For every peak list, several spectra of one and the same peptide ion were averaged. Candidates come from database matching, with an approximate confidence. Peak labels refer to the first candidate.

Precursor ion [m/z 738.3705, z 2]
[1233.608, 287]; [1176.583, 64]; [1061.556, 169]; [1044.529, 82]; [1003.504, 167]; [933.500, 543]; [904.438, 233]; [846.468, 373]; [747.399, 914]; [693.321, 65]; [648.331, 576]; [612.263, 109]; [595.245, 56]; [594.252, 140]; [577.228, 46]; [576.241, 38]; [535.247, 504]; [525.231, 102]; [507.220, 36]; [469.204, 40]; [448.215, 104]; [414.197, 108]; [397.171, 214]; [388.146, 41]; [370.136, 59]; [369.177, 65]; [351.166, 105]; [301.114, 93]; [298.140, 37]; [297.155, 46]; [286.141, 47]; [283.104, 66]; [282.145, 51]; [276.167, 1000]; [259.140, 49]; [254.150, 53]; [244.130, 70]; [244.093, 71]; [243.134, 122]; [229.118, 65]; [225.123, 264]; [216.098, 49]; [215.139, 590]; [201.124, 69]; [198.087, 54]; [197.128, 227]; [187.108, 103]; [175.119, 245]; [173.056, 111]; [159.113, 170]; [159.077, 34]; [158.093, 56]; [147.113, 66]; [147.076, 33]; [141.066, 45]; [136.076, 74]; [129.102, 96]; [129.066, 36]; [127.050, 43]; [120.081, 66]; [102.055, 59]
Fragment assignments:
m/z 102.055: a1
m/z 158.093: y1-NH3
m/z 159.113: int. SV-CO
m/z 173.056: int. GD
m/z 175.119: y1
m/z 187.108: int. SV
m/z 198.087: int. QS-H2O
m/z 201.124: int. IS
m/z 215.139: a2
m/z 216.098: int. QS
m/z 225.123: b2-H2O
m/z 243.134: b2
m/z 244.093: int. DQ
m/z 259.140: y2-NH3
m/z 276.167: y2
m/z 282.145: b3-H2O
m/z 286.141: int. LGD
m/z 301.114: int. GDQ
m/z 388.146: int. GDQS
m/z 397.171: b4-H2O
m/z 414.197: int. LGDQ
m/z 448.215: y4
m/z 525.231: b5-H2O
m/z 535.247: y5
m/z 612.263: b6-H2O
m/z 648.331: y6
m/z 747.399: y7
m/z 846.468: y8
m/z 933.500: y9
m/z 1044.529: y10-NH3
m/z 1061.556: y10
m/z 1176.583: y11
m/z 1233.608: y12
Sequence: ELGDQSVVISGDTR
Match confidence: very strong
Other candidates: -
Chemical formula: C60H102N18O25
Calculated mass: 1474.7264 Da
Intensity explained: 78%
Source protein: Uncharacterized protein YkgG (ykgG, P77433)
Protein positions: 80-93
Organism: Escherichia coli

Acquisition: Source organism: Escherichia coli. Acquired with HCD fragmentation.